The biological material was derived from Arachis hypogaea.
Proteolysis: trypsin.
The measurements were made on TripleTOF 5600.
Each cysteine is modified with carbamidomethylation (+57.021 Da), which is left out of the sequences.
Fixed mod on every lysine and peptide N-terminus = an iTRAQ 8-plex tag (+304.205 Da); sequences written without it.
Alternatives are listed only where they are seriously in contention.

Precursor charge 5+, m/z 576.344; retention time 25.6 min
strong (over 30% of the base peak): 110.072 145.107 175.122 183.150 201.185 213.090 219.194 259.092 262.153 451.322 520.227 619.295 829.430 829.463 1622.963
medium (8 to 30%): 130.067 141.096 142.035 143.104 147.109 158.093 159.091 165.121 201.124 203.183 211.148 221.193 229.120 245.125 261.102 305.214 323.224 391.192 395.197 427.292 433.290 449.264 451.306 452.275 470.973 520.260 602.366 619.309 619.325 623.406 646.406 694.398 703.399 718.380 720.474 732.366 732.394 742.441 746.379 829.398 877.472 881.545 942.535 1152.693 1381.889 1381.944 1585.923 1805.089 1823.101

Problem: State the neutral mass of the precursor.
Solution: (m/z − 1.00728) × 5 = 2876.684 Da.

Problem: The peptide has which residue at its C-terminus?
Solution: Arginine [R].

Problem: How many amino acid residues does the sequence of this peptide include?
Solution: Residue count: 18.

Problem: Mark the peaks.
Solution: 175.122 y1 | 262.153 y2 | 391.192 y3 | 520.227 y4 | 619.309 y5 | 732.394 y6 | 829.430 y7 | 942.535 y8 | 449.264 b2 | 470.973 b5+++ | 1823.101 b9 | 158.093 y1-NH3 | 245.125 y2-NH3 | 1805.089 b9-H2O | 427.292 internal LSIL | 742.441 internal PKPD

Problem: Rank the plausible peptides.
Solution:
* GSKPKPDLSILPIVEESR: almost certain